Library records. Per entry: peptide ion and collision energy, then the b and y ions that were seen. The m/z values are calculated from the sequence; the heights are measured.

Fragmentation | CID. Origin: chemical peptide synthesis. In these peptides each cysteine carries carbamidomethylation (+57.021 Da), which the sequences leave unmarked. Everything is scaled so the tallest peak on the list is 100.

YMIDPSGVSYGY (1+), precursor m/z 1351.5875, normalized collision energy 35
(402.166 m/z, 1) [y3]
(408.195 m/z, 1) [b3]
(489.198 m/z, 1) [y4]
(523.222 m/z, 4) [b4]
(588.266 m/z, 1) [y5]
(620.275 m/z, 2) [b5]
(645.288 m/z, 2) [y6]
(707.307 m/z, 5) [b6]
(732.320 m/z, 4) [y7]
(764.328 m/z, 6) [b7]
(829.373 m/z, 100) [y8]
(863.397 m/z, 90) [b8]
(944.400 m/z, 25) [y9]
(950.429 m/z, 26) [b9]
(1057.484 m/z, 12) [y10]
(1113.492 m/z, 83) [b10]
(1170.514 m/z, 36) [b11]
(1188.524 m/z, 1) [y11]

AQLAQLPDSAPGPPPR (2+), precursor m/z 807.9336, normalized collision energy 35
(272.172 m/z, 1) [y2]
(313.187 m/z, 5) [b3]
(369.224 m/z, 1) [y3]
(384.224 m/z, 3) [b4]
(447.227 m/z, 1) [y9²⁺]
(466.277 m/z, 3) [y4]
(512.283 m/z, 5) [b5]
(523.299 m/z, 1) [y5]
(616.325 m/z, 1) [y12²⁺]
(620.352 m/z, 37) [y6]
(625.367 m/z, 33) [b6]
(651.844 m/z, 3) [y13²⁺]
(691.389 m/z, 4) [y7]
(708.386 m/z, 11) [y14²⁺]
(722.420 m/z, 1) [b7]
(772.415 m/z, 1) [y15²⁺]
(778.421 m/z, 5) [y8]
(837.446 m/z, 1) [b8]
(893.448 m/z, 1) [y9]
(924.479 m/z, 3) [b9]
(990.500 m/z, 100) [y10]
(995.516 m/z, 25) [b10]
(1092.568 m/z, 1) [b11]
(1103.584 m/z, 24) [y11]
(1149.590 m/z, 2) [b12]
(1231.643 m/z, 11) [y12]
(1246.643 m/z, 1) [b13]
(1302.680 m/z, 6) [y13]
(1343.695 m/z, 1) [b14]
(1415.764 m/z, 2) [y14]
(1440.748 m/z, 1) [b15]

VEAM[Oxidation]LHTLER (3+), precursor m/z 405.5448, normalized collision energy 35
(175.119 m/z, 5) [y1]
(209.126 m/z, 1) [y3²⁺]
(229.118 m/z, 22) [b2]
(259.650 m/z, 1) [y4²⁺]
(300.155 m/z, 1) [b3]
(304.162 m/z, 1) [y2]
(328.180 m/z, 2) [y5²⁺]
(349.171 m/z, 2) [b6²⁺]
(384.722 m/z, 8) [y6²⁺]
(399.694 m/z, 10) [b7²⁺]
(417.246 m/z, 1) [y3]
(447.191 m/z, 1) [b4]
(456.236 m/z, 1) [b8²⁺]
(458.239 m/z, 6) [y7²⁺]
(493.758 m/z, 100) [y8²⁺]
(518.293 m/z, 4) [y4]
(520.758 m/z, 2) [b9²⁺]
(558.279 m/z, 54) [y9²⁺]
(560.275 m/z, 1) [b5]
(655.352 m/z, 1) [y5]
(697.334 m/z, 1) [b6]
(768.436 m/z, 1) [y6]
(911.466 m/z, 1) [b8]
(915.472 m/z, 1) [y7]

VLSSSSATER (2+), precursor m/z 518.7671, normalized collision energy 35
(175.119 m/z, 1) [y1]
(213.160 m/z, 22) [b2]
(282.143 m/z, 1) [y5²⁺]
(300.192 m/z, 5) [b3]
(304.162 m/z, 2) [y2]
(325.659 m/z, 1) [y6²⁺]
(369.175 m/z, 4) [y7²⁺]
(387.224 m/z, 2) [b4]
(405.209 m/z, 5) [y3]
(412.691 m/z, 3) [y8²⁺]
(469.233 m/z, 4) [y9²⁺]
(474.256 m/z, 4) [b5]
(476.246 m/z, 5) [y4]
(561.288 m/z, 2) [b6]
(563.278 m/z, 9) [y5]
(632.325 m/z, 2) [b7]
(650.310 m/z, 10) [y6]
(733.373 m/z, 1) [b8]
(737.342 m/z, 10) [y7]
(824.374 m/z, 100) [y8]
(862.415 m/z, 1) [b9]
(937.458 m/z, 2) [y9]

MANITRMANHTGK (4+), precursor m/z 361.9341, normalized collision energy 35
(147.113 m/z, 1) [y1]
(148.085 m/z, 1) [y4³⁺]
(153.095 m/z, 1) [y3²⁺]
(186.099 m/z, 3) [y5³⁺]
(203.085 m/z, 4) [b2]
(204.134 m/z, 1) [y2]
(221.624 m/z, 1) [y4²⁺]
(253.459 m/z, 1) [y7³⁺]
(278.646 m/z, 1) [y5²⁺]
(305.182 m/z, 2) [y3]
(305.492 m/z, 2) [y8³⁺]
(314.164 m/z, 1) [y6²⁺]
(317.128 m/z, 1) [b3]
(339.175 m/z, 2) [y9³⁺]
(344.184 m/z, 3) [b6²⁺]
(376.870 m/z, 3) [y10³⁺]
(380.852 m/z, 1) [b10³⁺]
(409.704 m/z, 8) [b7²⁺]
(414.884 m/z, 30) [y11³⁺]
(430.212 m/z, 1) [b4]
(438.563 m/z, 100) [y12³⁺]
(442.241 m/z, 4) [y4]
(445.223 m/z, 1) [b8²⁺]
(457.735 m/z, 1) [y8²⁺]
(502.244 m/z, 1) [b9²⁺]
(508.259 m/z, 10) [y9²⁺]
(531.260 m/z, 1) [b5]
(556.284 m/z, 2) [y5]
(564.801 m/z, 11) [y10²⁺]
(570.774 m/z, 1) [b10²⁺]
(621.822 m/z, 3) [y11²⁺]
(627.321 m/z, 3) [y6]
(649.808 m/z, 1) [b12²⁺]
(657.341 m/z, 1) [y12²⁺]
(687.361 m/z, 1) [b6]
(758.361 m/z, 1) [y7]
(889.438 m/z, 1) [b8]
(1003.481 m/z, 1) [b9]

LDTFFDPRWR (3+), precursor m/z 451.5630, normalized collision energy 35
(175.119 m/z, 1) [y1]
(181.103 m/z, 1) [y2²⁺]
(229.118 m/z, 5) [b2]
(259.153 m/z, 1) [y3²⁺]
(307.680 m/z, 100) [y4²⁺]
(330.166 m/z, 1) [b3]
(361.198 m/z, 1) [y2]
(365.193 m/z, 1) [y5²⁺]
(438.727 m/z, 5) [y6²⁺]
(477.234 m/z, 1) [b4]
(512.262 m/z, 3) [y7²⁺]
(517.299 m/z, 1) [y3]
(562.785 m/z, 33) [y8²⁺]
(589.785 m/z, 1) [b9²⁺]
(614.352 m/z, 1) [y4]
(620.299 m/z, 6) [y9²⁺]
(624.303 m/z, 1) [b5]
(729.379 m/z, 1) [y5]
(739.330 m/z, 14) [b6]

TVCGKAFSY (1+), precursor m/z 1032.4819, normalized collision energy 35
(361.154 m/z, 5) [b3]
(416.182 m/z, 2) [y3]
(418.175 m/z, 5) [b4]
(487.219 m/z, 1) [y4]
(546.270 m/z, 27) [b5]
(615.314 m/z, 11) [y5]
(617.308 m/z, 61) [b6]
(672.335 m/z, 18) [y6]
(764.376 m/z, 100) [b7]
(832.366 m/z, 61) [y7]
(851.408 m/z, 70) [b8]
(931.434 m/z, 2) [y8]

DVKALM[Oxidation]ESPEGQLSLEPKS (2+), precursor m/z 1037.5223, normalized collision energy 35
(331.198 m/z, 32) [y3]
(343.198 m/z, 1) [b3]
(414.235 m/z, 10) [b4]
(460.240 m/z, 11) [y4]
(494.244 m/z, 1) [b9²⁺]
(527.319 m/z, 10) [b5]
(544.285 m/z, 1) [y10²⁺]
(573.324 m/z, 6) [y5]
(587.276 m/z, 1) [b11²⁺]
(636.328 m/z, 1) [y12²⁺]
(651.306 m/z, 1) [b12²⁺]
(660.356 m/z, 23) [y6]
(674.354 m/z, 5) [b6]
(700.849 m/z, 1) [y13²⁺]
(707.848 m/z, 1) [b13²⁺]
(751.364 m/z, 1) [b14²⁺]
(773.440 m/z, 15) [y7]
(774.367 m/z, 5) [y14²⁺]
(803.397 m/z, 15) [b7]
(807.906 m/z, 1) [b15²⁺]
(866.427 m/z, 1) [y16²⁺]
(872.427 m/z, 9) [b16²⁺]
(890.429 m/z, 21) [b8]
(901.499 m/z, 4) [y8]
(930.475 m/z, 46) [y17²⁺]
(958.520 m/z, 25) [y9]
(980.009 m/z, 100) [y18²⁺]
(985.001 m/z, 11) [b18²⁺]
(987.482 m/z, 3) [b9]
(1087.563 m/z, 4) [y10]
(1116.524 m/z, 16) [b10]
(1173.546 m/z, 3) [b11]
(1184.616 m/z, 73) [y11]
(1271.648 m/z, 47) [y12]
(1301.604 m/z, 9) [b12]
(1400.690 m/z, 23) [y13]
(1414.688 m/z, 17) [b13]
(1501.720 m/z, 7) [b14]
(1547.726 m/z, 20) [y14]
(1614.804 m/z, 19) [b15]
(1660.810 m/z, 14) [y15]
(1731.847 m/z, 15) [y16]
(1743.847 m/z, 75) [b16]
(1840.900 m/z, 1) [b17]
(1859.942 m/z, 1) [y17]

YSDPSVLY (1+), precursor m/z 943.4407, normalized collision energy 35
(295.165 m/z, 1) [y2]
(366.130 m/z, 1) [b3]
(394.234 m/z, 1) [y3]
(463.182 m/z, 1) [b4]
(481.266 m/z, 1) [y4]
(550.214 m/z, 2) [b5]
(578.318 m/z, 21) [y5]
(649.283 m/z, 58) [b6]
(693.345 m/z, 4) [y6]
(762.367 m/z, 100) [b7]
(780.377 m/z, 1) [y7]

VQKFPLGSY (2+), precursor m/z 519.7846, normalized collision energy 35
(182.081 m/z, 7) [y1]
(228.134 m/z, 31) [b2]
(252.152 m/z, 1) [b4²⁺]
(269.113 m/z, 4) [y2]
(300.679 m/z, 1) [b5²⁺]
(326.135 m/z, 4) [y3]
(356.229 m/z, 6) [b3]
(357.221 m/z, 1) [b6²⁺]
(385.732 m/z, 1) [b7²⁺]
(429.248 m/z, 10) [b8²⁺]
(439.219 m/z, 2) [y4]
(470.250 m/z, 16) [y8²⁺]
(503.298 m/z, 13) [b4]
(536.271 m/z, 17) [y5]
(600.350 m/z, 1) [b5]
(683.340 m/z, 28) [y6]
(713.434 m/z, 10) [b6]
(770.456 m/z, 5) [b7]
(811.435 m/z, 100) [y7]
(857.488 m/z, 7) [b8]
(939.493 m/z, 6) [y8]

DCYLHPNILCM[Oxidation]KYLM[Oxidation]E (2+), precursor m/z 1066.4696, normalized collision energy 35
(408.180 m/z, 8) [y3]
(439.128 m/z, 18) [b3]
(507.229 m/z, 3) [b8²⁺]
(552.212 m/z, 18) [b4]
(560.248 m/z, 3) [y8²⁺]
(571.243 m/z, 15) [y4]
(689.271 m/z, 89) [b5]
(699.338 m/z, 11) [y5]
(717.304 m/z, 5) [b11²⁺]
(722.338 m/z, 7) [y11²⁺]
(781.352 m/z, 12) [b12²⁺]
(786.324 m/z, 7) [b6]
(790.867 m/z, 17) [y12²⁺]
(846.374 m/z, 13) [y6]
(847.409 m/z, 12) [y13²⁺]
(862.883 m/z, 33) [b13²⁺]
(900.367 m/z, 12) [b7]
(919.425 m/z, 83) [b14²⁺]
(928.941 m/z, 48) [y14²⁺]
(992.943 m/z, 47) [b15²⁺]
(1006.404 m/z, 20) [y7]
(1008.956 m/z, 100) [y15²⁺]
(1013.451 m/z, 34) [b8]
(1119.488 m/z, 17) [y8]
(1126.535 m/z, 44) [b9]
(1232.572 m/z, 15) [y9]
(1286.566 m/z, 20) [b10]
(1346.615 m/z, 4) [y10]
(1433.601 m/z, 19) [b11]
(1443.668 m/z, 100) [y11]
(1561.696 m/z, 17) [b12]
(1580.727 m/z, 15) [y12]
(1693.811 m/z, 1) [y13]
(1724.759 m/z, 4) [b13]
(1837.843 m/z, 3) [b14]
(1856.874 m/z, 2) [y14]

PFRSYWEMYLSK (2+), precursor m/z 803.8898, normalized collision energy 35
(234.145 m/z, 15) [y2]
(245.128 m/z, 2) [b2]
(347.229 m/z, 26) [y3]
(385.691 m/z, 2) [y6²⁺]
(401.230 m/z, 15) [b3]
(419.206 m/z, 8) [b6²⁺]
(478.731 m/z, 5) [y7²⁺]
(488.262 m/z, 10) [b4]
(510.292 m/z, 43) [y4]
(549.247 m/z, 42) [b8²⁺]
(560.263 m/z, 8) [y8²⁺]
(630.779 m/z, 64) [b9²⁺]
(641.333 m/z, 49) [y5]
(651.325 m/z, 19) [b5]
(687.321 m/z, 21) [b10²⁺]
(730.837 m/z, 21) [b11²⁺]
(755.363 m/z, 11) [y11²⁺]
(770.375 m/z, 24) [y6]
(837.404 m/z, 32) [b6]
(956.455 m/z, 9) [y7]
(966.447 m/z, 100) [b7]
(1097.487 m/z, 95) [b8]
(1119.518 m/z, 9) [y8]
(1206.550 m/z, 12) [y9]
(1260.551 m/z, 79) [b9]
(1362.651 m/z, 1) [y10]
(1373.635 m/z, 99) [b10]
(1460.667 m/z, 25) [b11]
(1509.719 m/z, 1) [y11]

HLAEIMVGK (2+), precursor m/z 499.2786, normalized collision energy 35
(147.113 m/z, 1) [y1]
(204.134 m/z, 10) [y2]
(226.119 m/z, 1) [b4²⁺]
(251.150 m/z, 46) [b2]
(274.167 m/z, 1) [y5²⁺]
(303.203 m/z, 8) [y3]
(322.187 m/z, 2) [b3]
(348.181 m/z, 1) [b6²⁺]
(374.207 m/z, 1) [y7²⁺]
(426.226 m/z, 2) [b8²⁺]
(430.749 m/z, 1) [y8²⁺]
(434.243 m/z, 4) [y4]
(451.230 m/z, 5) [b4]
(547.327 m/z, 8) [y5]
(564.314 m/z, 5) [b5]
(676.370 m/z, 11) [y6]
(695.354 m/z, 12) [b6]
(747.407 m/z, 100) [y7]
(794.423 m/z, 13) [b7]
(851.444 m/z, 7) [b8]
(860.491 m/z, 24) [y8]